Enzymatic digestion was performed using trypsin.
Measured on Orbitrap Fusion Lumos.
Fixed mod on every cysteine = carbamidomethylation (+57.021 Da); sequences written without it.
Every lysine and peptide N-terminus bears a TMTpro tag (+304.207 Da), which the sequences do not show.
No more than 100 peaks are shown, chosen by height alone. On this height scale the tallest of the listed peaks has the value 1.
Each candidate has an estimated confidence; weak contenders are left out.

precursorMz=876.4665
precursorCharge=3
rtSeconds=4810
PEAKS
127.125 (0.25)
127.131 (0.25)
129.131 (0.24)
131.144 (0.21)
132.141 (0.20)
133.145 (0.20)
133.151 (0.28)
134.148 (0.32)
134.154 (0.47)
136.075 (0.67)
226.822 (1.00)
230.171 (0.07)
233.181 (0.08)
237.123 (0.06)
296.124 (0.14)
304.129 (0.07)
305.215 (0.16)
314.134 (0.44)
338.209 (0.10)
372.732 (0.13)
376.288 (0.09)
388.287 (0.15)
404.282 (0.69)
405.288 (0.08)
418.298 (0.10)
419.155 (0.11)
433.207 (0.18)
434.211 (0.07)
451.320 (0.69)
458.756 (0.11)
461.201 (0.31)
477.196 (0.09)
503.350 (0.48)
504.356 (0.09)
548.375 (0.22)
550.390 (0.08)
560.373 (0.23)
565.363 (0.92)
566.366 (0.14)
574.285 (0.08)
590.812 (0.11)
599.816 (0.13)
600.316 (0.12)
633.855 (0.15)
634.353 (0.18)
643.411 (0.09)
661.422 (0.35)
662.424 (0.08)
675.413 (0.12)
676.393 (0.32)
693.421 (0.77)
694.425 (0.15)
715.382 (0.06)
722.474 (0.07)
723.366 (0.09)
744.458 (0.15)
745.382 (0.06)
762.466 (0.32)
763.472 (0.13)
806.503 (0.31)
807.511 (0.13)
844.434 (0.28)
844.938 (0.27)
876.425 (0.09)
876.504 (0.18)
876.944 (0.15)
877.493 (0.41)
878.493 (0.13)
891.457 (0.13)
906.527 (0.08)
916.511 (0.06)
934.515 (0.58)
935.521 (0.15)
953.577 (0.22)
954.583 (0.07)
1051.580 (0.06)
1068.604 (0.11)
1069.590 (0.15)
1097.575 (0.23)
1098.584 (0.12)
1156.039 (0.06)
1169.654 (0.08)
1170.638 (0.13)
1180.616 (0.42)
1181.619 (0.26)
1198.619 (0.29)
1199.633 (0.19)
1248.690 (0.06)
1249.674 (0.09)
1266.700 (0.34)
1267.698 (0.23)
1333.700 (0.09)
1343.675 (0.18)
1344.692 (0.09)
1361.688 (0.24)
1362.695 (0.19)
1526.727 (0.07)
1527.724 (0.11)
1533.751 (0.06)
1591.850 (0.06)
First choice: VVGTTN[+0.9840]GYTYPTDFLQNK
Confidence: highly likely, 95%
PTMs: deamidation on N6 | Cleavages seen: 16 of 17 | Source protein: Amino acid ABC transporter, periplasmic amino acid-binding (Bd2089, Q6MLC3) | Neutral mass: 2626.378 Da | Residues the ladder does not order: N6-G7
Identified fragments:
| m/z | ion |
|---|---|
| 451.32 | y1 |
| 565.36 | y2 |
| 693.42 | y3 |
| 806.50 | y4 |
| 953.58 | y5 |
| 1068.60 | y6 |
| 1169.65 | y7 |
| 1266.70 | y8 |
| 633.86 | y8²⁺ |
| 715.38 | y9²⁺ |
| 404.28 | b1 |
| 503.35 | b2 |
| 560.37 | b3 |
| 661.42 | b4 |
| 762.47 | b5 |
| 934.52 | b7 |
| 1097.58 | b8 |
| 1198.62 | b9 |
| 1361.69 | b10 |
| 675.41 | y3-H2O |
| 676.39 | y3-NH3 |
| 1051.58 | y6-NH3 |
| 1248.69 | y8-H2O |
| 1249.67 | y8-NH3 |
| 643.41 | b4-H2O |
| 744.46 | b5-H2O |
| 916.51 | b7-H2O |
| 1180.62 | b9-H2O |
| 1343.68 | b10-H2O |
| 376.29 | a1 |
| 906.53 | a7 |
| 1069.59 | a8 |
| 1170.64 | a9 |
| 1333.70 | a10 |
| 296.12 | internal-PTD-H2O |
| 314.13 | internal-PTD |
| 461.20 | internal-PTDF |
| 477.20 | internal-YPTD |
| 574.29 | internal-PTDFL |
| 136.08 | Imm-Y |
| 305.22 | intact tag |
| 127.13 | tag reporter |
| 127.13 | tag reporter |
| 129.13 | tag reporter |
| 131.14 | tag reporter |
| 132.14 | tag reporter |
| 133.15 | tag reporter |
| 133.15 | tag reporter |
| 134.15 | tag reporter |
| 134.15 | tag reporter |
| 405.29 | b1 iso1 |
| 504.36 | b2 iso1 |
| 566.37 | y2 iso1 |
| 634.35 | y8²⁺ iso1 |
| 662.42 | b4 iso1 |
| 694.43 | y3 iso1 |
| 763.47 | b5 iso1 |
| 807.51 | y4 iso1 |
| 935.52 | b7 iso1 |
| 954.58 | y5 iso1 |
| 1098.58 | b8 iso1 |
| 1181.62 | b9-H2O iso1 |
| 1267.70 | y8 iso1 |
| 1362.70 | b10 iso1 |